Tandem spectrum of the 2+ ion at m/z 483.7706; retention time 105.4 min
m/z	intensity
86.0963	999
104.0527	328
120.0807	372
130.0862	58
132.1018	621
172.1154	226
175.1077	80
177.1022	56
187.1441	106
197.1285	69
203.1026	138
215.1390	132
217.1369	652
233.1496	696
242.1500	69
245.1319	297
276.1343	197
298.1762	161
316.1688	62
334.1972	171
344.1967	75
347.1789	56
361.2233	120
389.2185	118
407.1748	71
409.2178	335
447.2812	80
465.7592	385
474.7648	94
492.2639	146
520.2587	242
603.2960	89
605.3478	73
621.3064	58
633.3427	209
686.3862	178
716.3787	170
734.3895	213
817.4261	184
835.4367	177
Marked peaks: 86.0963 [L/I immonium], 104.0527 [M immonium], 120.0807 [F immonium], 132.1018 [y1], 175.1077 [int. TT-CO], 203.1026 [int. TT], 215.1390 [y2-H2O], 217.1369 [a2], 233.1496 [y2], 242.1500 [int. LAG], 245.1319 [b2], 276.1343 [int. AGF], 316.1688 [b3], 334.1972 [y3], 389.2185 [int. LAGF], 447.2812 [y4], 474.7648 [parent-H2O++], 492.2639 [a5], 520.2587 [b5], 605.3478 [a6], 633.3427 [b6], 716.3787 [b7-H2O], 734.3895 [b7], 817.4261 [b8-H2O], 835.4367 [b8]
Call: MLAGFITTL (confidence 0.99)
Modified residues: none | Elemental formula: C45H75N9O12S | Theoretical neutral mass: 965.5256 Da | Backbone bonds with an ion: 6 of 8 | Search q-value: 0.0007

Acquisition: Derived from Homo sapiens. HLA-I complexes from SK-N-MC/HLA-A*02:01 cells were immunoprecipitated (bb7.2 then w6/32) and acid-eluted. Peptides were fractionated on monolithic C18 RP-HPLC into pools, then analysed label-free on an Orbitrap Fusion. Which protease was used? None; the peptides were measured undigested. Spectra were recorded on Orbitrap Fusion using HCD fragmentation.